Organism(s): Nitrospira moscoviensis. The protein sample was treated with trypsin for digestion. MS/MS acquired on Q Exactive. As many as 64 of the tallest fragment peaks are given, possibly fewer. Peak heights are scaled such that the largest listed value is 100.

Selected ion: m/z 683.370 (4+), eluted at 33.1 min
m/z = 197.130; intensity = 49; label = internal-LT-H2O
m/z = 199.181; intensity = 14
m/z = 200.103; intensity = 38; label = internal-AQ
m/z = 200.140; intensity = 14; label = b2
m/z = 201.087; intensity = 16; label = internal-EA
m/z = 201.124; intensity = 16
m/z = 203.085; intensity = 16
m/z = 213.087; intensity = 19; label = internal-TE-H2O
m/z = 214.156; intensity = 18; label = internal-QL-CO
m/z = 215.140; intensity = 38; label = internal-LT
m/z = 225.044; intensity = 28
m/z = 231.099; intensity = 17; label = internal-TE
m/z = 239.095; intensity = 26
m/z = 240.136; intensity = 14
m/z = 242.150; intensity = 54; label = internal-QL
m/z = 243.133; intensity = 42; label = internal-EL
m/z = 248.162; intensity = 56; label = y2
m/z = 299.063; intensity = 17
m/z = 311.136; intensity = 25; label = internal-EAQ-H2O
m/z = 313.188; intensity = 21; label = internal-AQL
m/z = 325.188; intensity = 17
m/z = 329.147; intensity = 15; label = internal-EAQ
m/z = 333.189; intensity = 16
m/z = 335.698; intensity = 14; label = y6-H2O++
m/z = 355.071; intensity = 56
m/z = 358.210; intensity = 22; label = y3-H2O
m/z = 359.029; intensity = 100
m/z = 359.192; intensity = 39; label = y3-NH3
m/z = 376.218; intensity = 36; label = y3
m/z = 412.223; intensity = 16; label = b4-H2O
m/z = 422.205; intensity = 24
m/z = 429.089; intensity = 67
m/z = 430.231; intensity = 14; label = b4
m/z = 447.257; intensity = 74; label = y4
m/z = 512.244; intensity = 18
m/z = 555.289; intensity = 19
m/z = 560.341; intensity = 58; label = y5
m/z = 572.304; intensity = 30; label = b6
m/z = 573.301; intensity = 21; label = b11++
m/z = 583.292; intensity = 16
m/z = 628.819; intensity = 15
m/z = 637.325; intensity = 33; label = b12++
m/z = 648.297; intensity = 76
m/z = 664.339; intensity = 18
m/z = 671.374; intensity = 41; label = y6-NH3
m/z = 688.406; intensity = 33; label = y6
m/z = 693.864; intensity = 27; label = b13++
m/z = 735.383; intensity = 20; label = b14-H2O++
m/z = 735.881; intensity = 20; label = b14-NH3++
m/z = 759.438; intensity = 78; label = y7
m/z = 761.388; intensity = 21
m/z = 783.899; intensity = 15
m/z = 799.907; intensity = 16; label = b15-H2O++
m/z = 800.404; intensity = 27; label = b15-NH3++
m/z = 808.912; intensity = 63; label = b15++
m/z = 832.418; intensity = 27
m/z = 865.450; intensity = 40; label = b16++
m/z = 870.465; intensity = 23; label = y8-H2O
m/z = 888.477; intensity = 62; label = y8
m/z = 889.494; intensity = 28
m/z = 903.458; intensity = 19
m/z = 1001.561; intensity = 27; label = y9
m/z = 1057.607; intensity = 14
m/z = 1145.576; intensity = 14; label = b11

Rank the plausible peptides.
KATEAAKSETQQLTELLEAQLAQTK - 0.99

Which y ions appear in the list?
y2, y3, y4, y5, y6, y7, y8 and y9.

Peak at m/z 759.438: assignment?
The peak at m/z 759.438 is the ion y7, which here means the last 7 residues (AQLAQTK), charge 1+.